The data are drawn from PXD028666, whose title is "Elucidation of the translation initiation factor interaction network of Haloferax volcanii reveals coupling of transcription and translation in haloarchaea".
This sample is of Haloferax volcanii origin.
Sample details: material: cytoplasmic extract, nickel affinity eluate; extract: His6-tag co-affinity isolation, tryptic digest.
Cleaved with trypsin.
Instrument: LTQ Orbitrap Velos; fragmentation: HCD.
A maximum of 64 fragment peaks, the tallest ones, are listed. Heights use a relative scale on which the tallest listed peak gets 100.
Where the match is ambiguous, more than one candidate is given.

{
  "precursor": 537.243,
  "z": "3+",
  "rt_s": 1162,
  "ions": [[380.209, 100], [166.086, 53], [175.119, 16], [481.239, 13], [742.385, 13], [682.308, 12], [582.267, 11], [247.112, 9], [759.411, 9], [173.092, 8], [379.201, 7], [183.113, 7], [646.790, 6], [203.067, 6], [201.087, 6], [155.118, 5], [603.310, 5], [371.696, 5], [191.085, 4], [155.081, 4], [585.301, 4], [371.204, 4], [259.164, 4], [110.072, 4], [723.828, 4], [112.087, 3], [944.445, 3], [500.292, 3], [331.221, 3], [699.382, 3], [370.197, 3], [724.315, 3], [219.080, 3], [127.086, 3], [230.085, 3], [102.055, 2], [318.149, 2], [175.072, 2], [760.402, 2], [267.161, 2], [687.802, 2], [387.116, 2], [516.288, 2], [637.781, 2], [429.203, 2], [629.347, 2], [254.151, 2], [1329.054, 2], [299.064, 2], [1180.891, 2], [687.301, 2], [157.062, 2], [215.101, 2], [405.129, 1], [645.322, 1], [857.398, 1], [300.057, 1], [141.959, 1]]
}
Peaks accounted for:
175.12 → y1+ +R
331.22 → y2+ +R
259.16 → y4++ +SV
759.41 → y6+ +P(ox)E
380.21 → y6++
481.24 → y8++ +SD
582.27 → y10++ +SD
646.79 → y11++ +E
682.31 → y12++ +A
247.11 → b2+ +VM(ox)
318.15 → b3+ +A
500.29 → y4-NH3+
742.39 → y6-NH3+
371.20 → y6-H2O++
371.70 → y6-NH3++
944.45 → y8-NH3+
637.78 → y11-H2O++
183.11 → b2-CH4SO+
254.15 → b3-CH4SO+
173.09 → int. AE-CO
175.07 → int. SD-CO
191.09 → int. M(ox)A-CO
201.09 → int. AE
203.07 → int. SD
219.08 → int. M(ox)A
405.13 → int. SDSD
585.30 → int. P(ox)ESVR
102.06 → immonium E
112.09 → immonium R-NH3
First choice: VM(ox)AESDSDP(ox)ESVRR
Confidence: more likely than not, 70%
Measured neutral mass: 1608.707 Da